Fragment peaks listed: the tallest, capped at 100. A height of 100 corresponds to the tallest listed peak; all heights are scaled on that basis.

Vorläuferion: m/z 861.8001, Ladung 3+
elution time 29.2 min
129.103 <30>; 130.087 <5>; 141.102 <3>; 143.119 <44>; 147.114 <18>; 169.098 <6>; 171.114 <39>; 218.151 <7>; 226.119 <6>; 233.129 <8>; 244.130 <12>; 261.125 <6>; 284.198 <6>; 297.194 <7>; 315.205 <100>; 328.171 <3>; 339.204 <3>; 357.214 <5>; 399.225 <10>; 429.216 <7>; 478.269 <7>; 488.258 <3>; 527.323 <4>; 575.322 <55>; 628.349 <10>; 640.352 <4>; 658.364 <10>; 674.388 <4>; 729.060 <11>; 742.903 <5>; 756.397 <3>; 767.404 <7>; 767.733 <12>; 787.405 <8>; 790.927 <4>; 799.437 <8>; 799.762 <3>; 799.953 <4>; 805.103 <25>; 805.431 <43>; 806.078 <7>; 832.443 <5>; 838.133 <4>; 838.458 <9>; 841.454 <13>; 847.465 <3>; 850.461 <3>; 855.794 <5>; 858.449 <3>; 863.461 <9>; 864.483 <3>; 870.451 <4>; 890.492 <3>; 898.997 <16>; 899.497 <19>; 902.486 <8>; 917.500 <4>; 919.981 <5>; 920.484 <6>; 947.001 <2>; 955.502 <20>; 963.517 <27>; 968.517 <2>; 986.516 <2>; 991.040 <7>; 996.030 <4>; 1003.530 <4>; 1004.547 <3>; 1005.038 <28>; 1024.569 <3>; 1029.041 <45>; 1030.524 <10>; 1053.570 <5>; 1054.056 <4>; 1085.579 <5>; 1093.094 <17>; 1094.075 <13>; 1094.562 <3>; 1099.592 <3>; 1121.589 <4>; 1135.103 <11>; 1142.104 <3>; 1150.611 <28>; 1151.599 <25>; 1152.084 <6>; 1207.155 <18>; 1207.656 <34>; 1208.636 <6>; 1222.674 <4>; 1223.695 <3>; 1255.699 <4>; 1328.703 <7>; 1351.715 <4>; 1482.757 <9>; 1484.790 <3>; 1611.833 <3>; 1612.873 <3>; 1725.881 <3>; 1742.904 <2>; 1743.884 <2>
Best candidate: AVLDKMEAQLRPVETPMVPYPAK
Estimated probability: 0.99
Runners-up: none close
Mods: none
Precursor mass error: +7.1 ppm
Explained intensity: 80%
Bond coverage: 19 of 22
What each peak is: 147.114 is y1 | 218.151 is y2 | 315.205 is y3 | 478.269 is y4 | 575.322 is y5 | 674.388 is y6 | 805.431 is y7 | 902.486 is y8 | 1003.530 is y9 | 1328.703 is y12 | 1484.790 is y13 | 742.903 is y13++ | 799.437 is y14++ | 898.997 is y16++ | 963.517 is y17++ | 1029.041 is y18++ | 1093.094 is y19++ | 1150.611 is y20++ | 767.404 is y20+++ | 1207.155 is y21++ | 805.103 is y21+++ | 171.114 is b2 | 284.198 is b3 | 399.225 is b4 | 527.323 is b5 | 658.364 is b6 | 787.405 is b7 | 858.449 is b8 | 986.516 is b9 | 1099.592 is b10 | 1255.699 is b11 | 628.349 is b11++ | 790.927 is b14++ | 841.454 is b15++ | 955.502 is b17++ | 1005.038 is b18++ | 1053.570 is b19++ | 1135.103 is b20++ | 129.103 is y1-H2O | 130.087 is y1-NH3 | 297.194 is y3-H2O | 890.492 is y16-NH3++ | 640.352 is b6-H2O | 832.443 is b15-H2O++ | 947.001 is b17-NH3++ | 996.030 is b18-H2O++ | 143.119 is a2 | 855.794 is precursor-H2O+++ | 141.102 is internal PA-CO | 169.098 is internal PA | 233.129 is internal PY-CO | 244.130 is internal DK | 261.125 is internal PY | 328.171 is internal PMV | 357.214 is internal LDK | 429.216 is internal TPMV | 488.258 is internal LDKM | 767.733 is y20+++ iso1 | 899.497 is y16++ iso1 | 1207.656 is y21++ iso1

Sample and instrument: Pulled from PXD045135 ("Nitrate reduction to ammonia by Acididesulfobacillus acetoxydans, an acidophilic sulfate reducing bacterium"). Taxon: Acididesulfobacillus acetoxydans. The sample: strain: DSM 29876; material: cells; medium: anoxic basal medium with glycerol and yeast extract; time: mid-exponential phase; treatment: nitrate as electron acceptor (20 mM nitrate). The enzyme used for digestion was trypsin. Instrument used: Orbitrap Exploris 480. Fragmentation used: HCD.